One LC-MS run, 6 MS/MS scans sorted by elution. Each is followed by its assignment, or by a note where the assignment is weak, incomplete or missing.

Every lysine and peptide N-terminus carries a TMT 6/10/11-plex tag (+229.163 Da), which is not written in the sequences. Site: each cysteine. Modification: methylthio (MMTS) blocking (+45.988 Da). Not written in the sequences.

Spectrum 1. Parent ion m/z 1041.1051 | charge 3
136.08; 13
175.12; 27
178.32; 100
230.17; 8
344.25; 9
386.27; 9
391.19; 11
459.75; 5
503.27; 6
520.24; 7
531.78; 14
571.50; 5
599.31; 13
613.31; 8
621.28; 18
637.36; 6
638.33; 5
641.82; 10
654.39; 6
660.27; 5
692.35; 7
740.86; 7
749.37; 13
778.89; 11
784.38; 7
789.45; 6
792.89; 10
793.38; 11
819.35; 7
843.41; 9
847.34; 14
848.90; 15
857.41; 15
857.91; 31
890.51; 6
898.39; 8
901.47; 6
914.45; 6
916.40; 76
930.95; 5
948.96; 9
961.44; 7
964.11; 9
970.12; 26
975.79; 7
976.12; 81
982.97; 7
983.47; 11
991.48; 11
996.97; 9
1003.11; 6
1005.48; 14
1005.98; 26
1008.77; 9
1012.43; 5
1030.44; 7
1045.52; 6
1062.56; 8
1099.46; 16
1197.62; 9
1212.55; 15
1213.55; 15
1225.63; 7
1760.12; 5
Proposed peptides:
- RGPNYTSGYGTNSELS(+79.97)NPS(+79.97)ETESER [good, 95%]
Share of listed intensity explained: 41%
Protein's organism: Mus musculus
Stretches of unproven order: G2-N4, Y5-T6, L15-E20, S23-E24
Peak labels: 136.08 = imm(Y), 175.12 = y1, 230.17 = cleaved tag, 386.27 = b1, 391.19 = y3, 459.75 = b6(2+), 503.27 = b7(2+), 520.24 = y4, 531.78 = b8(2+), 613.31 = b9(2+), 621.28 = y5, 637.36 = b4-NH3, 641.82 = b10(2+), 654.39 = b4, 692.35 = b11(2+), 740.86 = b12-NH3(2+), 749.37 = b12(2+), 792.89 = b13(2+), 819.35 = y7-H3PO4, 848.90 = b14-NH3(2+), 857.41 = b14(2+), 901.47 = b6-NH3, 916.40 = y8-H3PO4, 1005.48 = b17-H3PO4(2+), 1005.98 = b17-H3PO4(2+) 13C, 1030.44 = y9-H3PO4, 1062.56 = b8

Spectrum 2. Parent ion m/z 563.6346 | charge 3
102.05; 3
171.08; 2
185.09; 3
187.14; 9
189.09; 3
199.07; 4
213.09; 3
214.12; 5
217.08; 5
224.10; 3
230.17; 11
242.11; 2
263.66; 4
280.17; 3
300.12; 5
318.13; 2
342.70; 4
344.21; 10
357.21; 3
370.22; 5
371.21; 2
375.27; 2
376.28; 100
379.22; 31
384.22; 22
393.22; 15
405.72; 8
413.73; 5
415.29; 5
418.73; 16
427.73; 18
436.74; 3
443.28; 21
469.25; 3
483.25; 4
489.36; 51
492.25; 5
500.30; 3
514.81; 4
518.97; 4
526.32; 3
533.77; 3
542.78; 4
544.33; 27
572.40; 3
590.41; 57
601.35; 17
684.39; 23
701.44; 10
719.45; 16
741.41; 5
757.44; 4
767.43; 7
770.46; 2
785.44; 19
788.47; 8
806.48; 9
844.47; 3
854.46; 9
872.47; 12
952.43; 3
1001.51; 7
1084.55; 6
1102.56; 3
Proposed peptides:
- NVTGT(+79.97)TSETIK [firm, 98%]
Share of listed intensity explained: 66%
Protein's organism: Mus musculus
Stretches of unproven order: T5-T6
Peak labels: 102.05 = imm(E), 171.08 = TS-H2O internal, 189.09 = TS internal, 199.07 = SE-H2O internal, 217.08 = SE internal, 230.17 = cleaved tag, 300.12 = TSE-H2O internal, 318.13 = TSE internal, 344.21 = b1, 376.28 = y1, 415.29 = a2, 443.28 = b2, 489.36 = y2, 526.32 = b3-H2O, 544.33 = b3, 572.40 = y3-H2O, 590.41 = y3, 601.35 = b4, 684.39 = b5-H3PO4, 701.44 = y4-H2O, 719.45 = y4, 785.44 = b6-H3PO4, 788.47 = y5-H2O, 806.48 = y5, 872.47 = b7-H3PO4, 952.43 = b7-H2O, 1001.51 = b8-H3PO4, 1102.56 = b9-H3PO4

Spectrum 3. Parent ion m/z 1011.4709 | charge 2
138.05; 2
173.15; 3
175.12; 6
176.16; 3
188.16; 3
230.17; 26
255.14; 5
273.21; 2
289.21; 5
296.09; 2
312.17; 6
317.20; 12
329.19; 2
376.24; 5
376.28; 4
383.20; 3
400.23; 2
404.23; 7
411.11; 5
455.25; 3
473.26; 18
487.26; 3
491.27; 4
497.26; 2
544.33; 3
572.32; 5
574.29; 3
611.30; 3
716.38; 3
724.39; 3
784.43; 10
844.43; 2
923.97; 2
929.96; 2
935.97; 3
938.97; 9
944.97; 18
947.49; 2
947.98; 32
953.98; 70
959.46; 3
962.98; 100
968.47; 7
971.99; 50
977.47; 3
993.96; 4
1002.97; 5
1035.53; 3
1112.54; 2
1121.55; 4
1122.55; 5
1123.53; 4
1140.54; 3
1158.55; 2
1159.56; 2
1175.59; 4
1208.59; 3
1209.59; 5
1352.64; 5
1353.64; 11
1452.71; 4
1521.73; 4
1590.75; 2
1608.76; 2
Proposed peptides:
- SSS(+79.97)VGSSSSYPISSAGPR [fair, 65%]
- SSSVGS(+79.97)SSSYPISSAGPR [speculative, 30%]
Protein's organism: Mus musculus
Peak labels (first sequence): 175.12 = y1, 230.17 = cleaved tag, 255.14 = y2-NH3, 289.21 = a1, 312.17 = y3-NH3, 317.20 = b1, 329.19 = y3, 376.24 = a2, 383.20 = y4-NH3, 400.23 = y4, 404.23 = b2, 473.26 = b3-H3PO4, 487.26 = y5, 572.32 = b4-H3PO4, 574.29 = y6, 716.38 = b6-H3PO4, 784.43 = y8, 947.49 = y9, 977.47 = b9-H3PO4, 1121.55 = y11, 1122.55 = y11 13C, 1140.54 = b10-H3PO4, 1208.59 = y12, 1352.64 = y14

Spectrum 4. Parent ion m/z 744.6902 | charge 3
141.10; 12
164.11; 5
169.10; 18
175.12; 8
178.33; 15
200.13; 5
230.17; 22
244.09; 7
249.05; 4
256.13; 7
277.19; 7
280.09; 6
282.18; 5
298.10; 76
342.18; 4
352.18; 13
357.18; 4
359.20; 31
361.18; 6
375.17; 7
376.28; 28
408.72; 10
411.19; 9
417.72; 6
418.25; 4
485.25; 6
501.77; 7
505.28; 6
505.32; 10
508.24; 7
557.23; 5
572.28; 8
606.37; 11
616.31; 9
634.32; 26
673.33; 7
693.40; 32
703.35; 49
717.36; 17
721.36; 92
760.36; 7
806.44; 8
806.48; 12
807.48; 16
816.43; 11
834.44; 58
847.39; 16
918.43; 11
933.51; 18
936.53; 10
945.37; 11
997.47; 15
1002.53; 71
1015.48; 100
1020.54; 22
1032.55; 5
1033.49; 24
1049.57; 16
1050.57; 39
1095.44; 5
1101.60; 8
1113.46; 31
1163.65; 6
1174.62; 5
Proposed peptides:
- TSSESIVSVPASSTSGS(+79.97)PSR [firm, 99%]
Share of listed intensity explained: 61%
Protein's organism: Mus musculus
Stretches of unproven order: T1-S2, P10-A11, S12-S17, P18-S19
Peak labels: 141.10 = PA-CO internal, 169.10 = PA internal, 175.12 = y1, 230.17 = cleaved tag, 256.13 = PAS internal, 342.18 = y3-NH3, 359.20 = y3, 418.25 = b2, 485.25 = y5-H3PO4, 505.28 = b3, 508.24 = y11-H3PO4(2+), 557.23 = y11(2+), 572.28 = y6-H3PO4, 616.31 = b4-H2O, 634.32 = b4, 673.33 = y7-H3PO4, 703.35 = b5-H2O, 721.36 = b5, 760.36 = y8-H3PO4, 806.44 = a6, 816.43 = b6-H2O, 834.44 = b6, 847.39 = y9-H3PO4, 918.43 = y10-H3PO4, 933.51 = b7, 945.37 = y9, 1002.53 = b8-H2O, 1015.48 = y11-H3PO4, 1020.54 = b8, 1095.44 = y11-H2O, 1101.60 = b9-H2O, 1113.46 = y11

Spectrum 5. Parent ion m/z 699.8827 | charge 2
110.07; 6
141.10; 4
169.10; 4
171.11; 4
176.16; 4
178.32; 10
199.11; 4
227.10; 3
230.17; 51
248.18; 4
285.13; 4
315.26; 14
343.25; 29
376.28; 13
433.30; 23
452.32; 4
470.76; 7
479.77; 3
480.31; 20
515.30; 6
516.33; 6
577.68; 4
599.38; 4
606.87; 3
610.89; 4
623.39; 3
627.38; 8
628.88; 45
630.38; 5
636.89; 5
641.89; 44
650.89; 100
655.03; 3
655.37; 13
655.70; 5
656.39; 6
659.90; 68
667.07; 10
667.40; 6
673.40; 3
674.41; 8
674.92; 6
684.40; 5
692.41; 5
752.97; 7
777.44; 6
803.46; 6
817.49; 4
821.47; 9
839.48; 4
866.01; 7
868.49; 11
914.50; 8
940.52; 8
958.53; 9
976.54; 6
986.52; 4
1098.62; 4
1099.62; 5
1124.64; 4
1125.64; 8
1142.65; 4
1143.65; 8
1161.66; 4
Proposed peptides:
- IHFGTT(+79.97)GK [good, 85%]
- IHFGT(+79.97)TGK [speculative, 15%]
Share of listed intensity explained: 45%
Stretches of unproven order: T5-T6
Peak labels (first sequence): 110.07 = imm(H), 230.17 = cleaved tag, 315.26 = a1, 343.25 = b1, 376.28 = y1, 433.30 = y2, 452.32 = a2, 479.77 = y7-H3PO4(2+), 480.31 = b2, 516.33 = y3-H3PO4, 599.38 = a3, 627.38 = b3, 650.89 = precursor-H3PO4(2+), 674.41 = y5-H3PO4, 684.40 = b4, 821.47 = y6-H3PO4, 868.49 = b6-H3PO4, 958.53 = y7-H3PO4

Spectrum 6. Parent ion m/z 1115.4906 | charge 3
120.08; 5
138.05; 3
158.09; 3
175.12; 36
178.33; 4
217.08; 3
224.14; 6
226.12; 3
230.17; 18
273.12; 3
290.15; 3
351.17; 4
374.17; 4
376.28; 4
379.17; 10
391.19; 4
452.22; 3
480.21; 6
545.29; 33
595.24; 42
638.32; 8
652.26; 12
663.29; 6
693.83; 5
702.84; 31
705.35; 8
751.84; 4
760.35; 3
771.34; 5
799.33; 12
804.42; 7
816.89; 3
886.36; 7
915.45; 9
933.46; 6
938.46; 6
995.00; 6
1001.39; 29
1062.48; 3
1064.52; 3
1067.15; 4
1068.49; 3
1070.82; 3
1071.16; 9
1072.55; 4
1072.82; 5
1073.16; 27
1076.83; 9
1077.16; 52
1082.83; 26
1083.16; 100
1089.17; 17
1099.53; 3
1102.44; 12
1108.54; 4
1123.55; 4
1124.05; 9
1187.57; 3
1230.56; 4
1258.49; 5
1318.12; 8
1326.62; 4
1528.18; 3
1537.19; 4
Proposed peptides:
- CTDGFSDTSS(+79.97)IGSVLDEADREVSNLTDR [fair, 65%]
- CTDGFSDTS(+79.97)SIGSVLDEADREVSNLTDR [speculative, 30%]
Protein's organism: Mus musculus
Peak labels (first sequence): 120.08 = imm(F), 158.09 = y1-NH3, 175.12 = y1, 217.08 = TD internal, 230.17 = cleaved tag, 273.12 = y2-NH3, 290.15 = y2, 351.17 = a1, 374.17 = y3-NH3, 379.17 = b1, 391.19 = y3, 452.22 = a2, 480.21 = b2, 545.29 = y9(2+), 595.24 = b3, 638.32 = y11(2+), 652.26 = b4, 693.83 = y12-H2O(2+), 702.84 = y12(2+), 705.35 = y6, 751.84 = y13-NH3(2+), 760.35 = y13(2+), 771.34 = a5, 799.33 = b5, 804.42 = y7, 816.89 = y14(2+), 886.36 = b6, 915.45 = y8-H2O, 933.46 = y8, 938.46 = y17(2+), 995.00 = y18(2+), 1001.39 = b7, 1072.55 = y9-NH3, 1082.83 = precursor-H3PO4(3+), 1102.44 = b8, 1123.55 = y21-H3PO4(2+), 1124.05 = y21-H3PO4(2+) 13C, 1187.57 = y10-NH3, 1258.49 = b10-H3PO4, 1326.62 = y25-H3PO4(2+)

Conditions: The sample analysed here came from Mus musculus. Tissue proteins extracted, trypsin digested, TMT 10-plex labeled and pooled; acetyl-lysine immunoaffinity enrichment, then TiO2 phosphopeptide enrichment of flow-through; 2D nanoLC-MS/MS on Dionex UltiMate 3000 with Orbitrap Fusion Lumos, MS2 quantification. Recorded for this sample: strain: C57BL/6J; material: quadriceps muscle; extract: TiO2 phosphopeptide enrichment (acetyl-lysine flow-through); sex: male; mixed groups: young, aged, aged + Corylin, pooled reference. Peptides were produced with trypsin as the protease. Spectra from Orbitrap Fusion Lumos.